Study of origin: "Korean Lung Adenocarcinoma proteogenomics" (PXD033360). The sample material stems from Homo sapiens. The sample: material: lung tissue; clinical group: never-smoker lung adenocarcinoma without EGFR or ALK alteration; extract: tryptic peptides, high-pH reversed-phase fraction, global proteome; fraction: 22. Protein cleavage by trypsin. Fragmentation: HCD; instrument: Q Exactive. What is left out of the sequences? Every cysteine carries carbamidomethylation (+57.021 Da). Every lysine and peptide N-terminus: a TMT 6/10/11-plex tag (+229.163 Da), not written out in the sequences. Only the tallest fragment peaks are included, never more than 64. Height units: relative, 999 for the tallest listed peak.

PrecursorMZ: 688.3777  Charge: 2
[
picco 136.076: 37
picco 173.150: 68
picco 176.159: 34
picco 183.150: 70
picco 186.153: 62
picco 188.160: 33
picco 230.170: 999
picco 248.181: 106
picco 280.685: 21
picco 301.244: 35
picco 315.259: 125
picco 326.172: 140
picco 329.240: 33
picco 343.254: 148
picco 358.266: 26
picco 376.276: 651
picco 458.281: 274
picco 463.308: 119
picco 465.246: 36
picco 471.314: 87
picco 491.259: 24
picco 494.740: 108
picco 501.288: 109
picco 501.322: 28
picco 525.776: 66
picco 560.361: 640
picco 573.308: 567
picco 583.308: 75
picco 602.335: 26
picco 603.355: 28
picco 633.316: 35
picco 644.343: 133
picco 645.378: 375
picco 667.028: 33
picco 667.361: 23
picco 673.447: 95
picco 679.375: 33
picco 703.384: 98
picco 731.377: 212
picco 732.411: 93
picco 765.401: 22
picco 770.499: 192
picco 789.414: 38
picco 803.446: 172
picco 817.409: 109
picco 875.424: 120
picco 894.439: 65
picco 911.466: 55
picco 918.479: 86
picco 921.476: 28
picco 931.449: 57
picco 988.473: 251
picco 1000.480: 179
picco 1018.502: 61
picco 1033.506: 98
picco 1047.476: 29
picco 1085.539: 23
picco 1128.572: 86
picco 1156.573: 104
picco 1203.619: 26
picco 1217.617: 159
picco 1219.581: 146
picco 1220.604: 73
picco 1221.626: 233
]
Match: LDDASPGDK, near certain, 99%
Formula: C53[13C]8H100N12[15N]2O21
Precursor mass error: +0.9 ppm
Explained intensity: 51%
Cleavages seen: 6 of 8
Measured neutral mass: 1374.741 Da
Termini: one end was not made by the enzyme
What each peak is: 230.170 (intact tag); 315.259 (a1); 343.254 (b1); 358.266 (y1-H2O); 376.276 (y1); 458.281 (b2); 573.308 (b3); 644.343 (b4); 645.378 (y4); 679.375 (p-H2O++); 703.384 (a5); 731.377 (b5); 732.411 (y5); 803.446 (y6); 918.479 (y7); 1000.480 (b8); 1033.506 (y8)